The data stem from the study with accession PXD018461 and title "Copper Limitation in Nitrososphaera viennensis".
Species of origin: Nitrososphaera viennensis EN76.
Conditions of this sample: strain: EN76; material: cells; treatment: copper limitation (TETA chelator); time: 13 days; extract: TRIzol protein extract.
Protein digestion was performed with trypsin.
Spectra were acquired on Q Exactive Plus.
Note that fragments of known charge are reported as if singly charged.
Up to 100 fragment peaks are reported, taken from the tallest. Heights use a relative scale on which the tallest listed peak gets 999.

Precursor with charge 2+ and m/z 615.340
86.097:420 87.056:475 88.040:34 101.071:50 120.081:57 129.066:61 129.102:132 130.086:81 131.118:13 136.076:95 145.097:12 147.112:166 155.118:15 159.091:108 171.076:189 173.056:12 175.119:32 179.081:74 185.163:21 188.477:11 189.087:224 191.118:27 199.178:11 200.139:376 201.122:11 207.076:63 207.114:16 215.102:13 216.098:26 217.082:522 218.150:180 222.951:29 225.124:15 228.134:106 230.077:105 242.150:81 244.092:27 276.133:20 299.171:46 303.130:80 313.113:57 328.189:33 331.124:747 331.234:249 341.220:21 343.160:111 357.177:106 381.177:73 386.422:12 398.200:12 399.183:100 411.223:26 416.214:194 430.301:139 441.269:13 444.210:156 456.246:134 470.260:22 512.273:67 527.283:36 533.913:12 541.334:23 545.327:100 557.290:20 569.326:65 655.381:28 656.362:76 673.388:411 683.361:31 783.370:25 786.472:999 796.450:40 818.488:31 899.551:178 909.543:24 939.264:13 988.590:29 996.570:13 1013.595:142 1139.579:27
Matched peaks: {"y7": 786.472, "b3": 331.124, "b2": 217.082, "immonium N": 87.056, "immonium L/I": 86.097, "y6": 673.388, "y2-H2O": 200.139, "y3": 331.234, "a2": 189.087, "a4": 416.214, "y2": 218.150, "y8": 899.551, "y1": 147.112, "b4": 444.210, "y9": 1013.595, "y4": 430.301, "int DNII": 456.246, "y1-H2O": 129.102, "int DNI": 343.160, "int IQD": 357.177, "int NI": 228.134, "int DN": 230.077, "y5": 545.327, "y1-NH3": 130.086, "int IQ": 242.150, "a3": 303.130, "y6-NH3": 656.362, "b3-H2O": 313.113, "immonium Q": 101.071, "immonium D": 88.040, "y6-H2O++": 328.189, "y6-H2O": 655.381, "int QD": 244.092, "int QD-CO": 216.098, "int IIQD": 470.260, "int NII": 341.220, "b5": 557.290, "y9-NH3": 996.570, "int DV": 215.102, "y2-NH3": 201.122}
ID: TDNIIQDVLAK (confident)
Modifications: none
Intensity explained: 82%
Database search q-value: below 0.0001
Protein match: CCA-adding enzyme (cca, A0A060HNR9)
Protein positions: 2-12
Residues the ladder does not order: T1-D2